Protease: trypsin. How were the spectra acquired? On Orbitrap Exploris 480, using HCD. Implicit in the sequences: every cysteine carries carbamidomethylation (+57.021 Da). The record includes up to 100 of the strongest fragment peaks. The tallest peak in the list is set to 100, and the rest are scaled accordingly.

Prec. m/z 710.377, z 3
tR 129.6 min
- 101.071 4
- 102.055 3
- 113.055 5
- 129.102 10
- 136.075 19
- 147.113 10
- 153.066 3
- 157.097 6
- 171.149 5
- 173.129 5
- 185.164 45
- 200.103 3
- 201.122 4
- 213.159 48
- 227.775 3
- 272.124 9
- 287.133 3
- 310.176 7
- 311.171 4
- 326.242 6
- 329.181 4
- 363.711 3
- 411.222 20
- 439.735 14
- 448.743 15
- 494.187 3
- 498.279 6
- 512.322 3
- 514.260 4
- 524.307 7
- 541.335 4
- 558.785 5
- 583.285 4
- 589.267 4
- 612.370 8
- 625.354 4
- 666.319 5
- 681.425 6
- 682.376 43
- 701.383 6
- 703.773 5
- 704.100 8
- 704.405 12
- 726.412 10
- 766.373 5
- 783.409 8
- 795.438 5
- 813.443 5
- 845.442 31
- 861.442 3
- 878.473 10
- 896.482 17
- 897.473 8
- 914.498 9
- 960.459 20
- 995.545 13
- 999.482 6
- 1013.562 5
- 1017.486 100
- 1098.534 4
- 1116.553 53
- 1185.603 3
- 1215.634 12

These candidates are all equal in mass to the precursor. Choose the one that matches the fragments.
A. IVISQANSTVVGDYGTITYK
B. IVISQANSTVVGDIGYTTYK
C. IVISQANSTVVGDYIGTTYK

Answer: A, IVISQANSTVVGDYGTITYK. b and y ions matched to peaks: 20 for A, 17 for B and 18 for C.

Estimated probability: 0.99
Fragment ions: y1 = 147.113, y2 = 310.176, y3 = 411.222, y4 = 524.307, y5 = 625.354, y6 = 682.376, y7 = 845.442, y8 = 960.459, y9 = 1017.486, y10 = 1116.553, y10++ = 558.785, y11 = 1215.634, b2 = 213.159, b3 = 326.242, b5 = 541.335, b6 = 612.370, b7 = 726.412, b8 = 813.443, b9 = 914.498, b10 = 1013.562, y1-H2O = 129.102, y9-H2O = 999.482, y10-H2O = 1098.534, b8-H2O = 795.438, b9-H2O = 896.482, b9-NH3 = 897.473, b10-H2O = 995.545, a2 = 185.164, internal-VG = 157.097, internal-IS-CO = 173.129, internal-QA = 200.103, internal-IS = 201.122, internal-VGD = 272.124, internal-SQA = 287.133, internal-ISQ-H2O = 311.171, internal-ISQ = 329.181, imm Q = 101.071, imm Y = 136.075